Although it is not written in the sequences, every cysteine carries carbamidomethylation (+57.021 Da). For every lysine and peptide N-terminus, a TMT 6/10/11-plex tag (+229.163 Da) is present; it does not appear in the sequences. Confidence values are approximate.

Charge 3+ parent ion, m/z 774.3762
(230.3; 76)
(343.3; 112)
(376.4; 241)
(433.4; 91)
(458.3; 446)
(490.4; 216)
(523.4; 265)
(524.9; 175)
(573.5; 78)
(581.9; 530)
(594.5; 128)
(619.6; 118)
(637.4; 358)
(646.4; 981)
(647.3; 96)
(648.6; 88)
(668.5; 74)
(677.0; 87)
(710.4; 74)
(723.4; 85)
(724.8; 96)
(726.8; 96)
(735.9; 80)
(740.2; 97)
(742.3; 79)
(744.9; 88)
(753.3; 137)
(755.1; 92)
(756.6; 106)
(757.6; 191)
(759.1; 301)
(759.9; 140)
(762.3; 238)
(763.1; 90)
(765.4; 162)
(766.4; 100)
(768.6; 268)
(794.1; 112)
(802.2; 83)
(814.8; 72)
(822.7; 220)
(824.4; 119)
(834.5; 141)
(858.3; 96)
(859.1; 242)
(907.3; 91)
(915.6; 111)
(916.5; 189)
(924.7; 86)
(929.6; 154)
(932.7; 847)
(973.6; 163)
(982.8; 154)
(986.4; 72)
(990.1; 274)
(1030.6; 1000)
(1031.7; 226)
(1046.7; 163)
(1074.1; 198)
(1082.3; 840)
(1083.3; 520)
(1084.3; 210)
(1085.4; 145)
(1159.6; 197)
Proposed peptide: unknown
Observed mass: 2320.107 Da

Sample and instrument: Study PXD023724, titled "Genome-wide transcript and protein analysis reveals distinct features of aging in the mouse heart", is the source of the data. The sample comes from Mus musculus. Experimental condition: strain: Diversity Outbred; material: heart; mixed in run: 10 mice of ages 6, 12 and 18 months, both sexes. Digestion protease: trypsin. Mass spectrometer Orbitrap Fusion, fragmentation CID. Expect fragment mass errors of up to 0.5 m/z.